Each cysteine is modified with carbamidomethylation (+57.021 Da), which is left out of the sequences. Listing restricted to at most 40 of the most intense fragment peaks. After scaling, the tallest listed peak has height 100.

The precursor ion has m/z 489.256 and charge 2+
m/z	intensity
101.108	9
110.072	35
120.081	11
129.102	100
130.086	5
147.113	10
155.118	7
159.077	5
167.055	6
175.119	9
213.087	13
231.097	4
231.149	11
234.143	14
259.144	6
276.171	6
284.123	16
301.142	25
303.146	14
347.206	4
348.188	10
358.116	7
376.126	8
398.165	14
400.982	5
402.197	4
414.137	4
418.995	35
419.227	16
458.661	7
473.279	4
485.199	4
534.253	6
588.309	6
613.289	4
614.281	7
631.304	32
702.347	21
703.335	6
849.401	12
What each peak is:
ion	m/z
y1 +K	147.113
y2 +S	234.143
y3 +N	348.188
y4 +A	419.227
y5 +D	534.253
y6 +P	631.304
y7 +A	702.347
y8 +F	849.401
b2 +KF	276.171
b3 +A	347.206
y1-H2O	129.102
y1-NH3	130.086
y4-NH3	402.197
y6-NH3	614.281
b2-NH3	259.144
b6-NH3	613.289
a1	101.108
APD internal	284.123
PDAN internal	398.165
PDANS internal	485.199
immonium F	120.081
Potential peptides:
  KFAPDANSK	firm, 99%
Molecular formula: C43H68N12O14 | Monoisotopic mass: 976.4978 Da | Explained intensity: 60% | Cleavages seen: 8 of 8 | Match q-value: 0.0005 | Precursor neutral mass: 976.497 Da | Termini: one end was not made by the enzyme | Residues the ladder does not order: none

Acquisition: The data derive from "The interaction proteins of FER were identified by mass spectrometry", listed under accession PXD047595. Origin (species): Arabidopsis thaliana. The sample: genotype: FER-GFP transgenic; treatment: FER-GFP pull-down. Digestion protease: trypsin. The instrument was Q Exactive Plus, and the fragmentation method was HCD.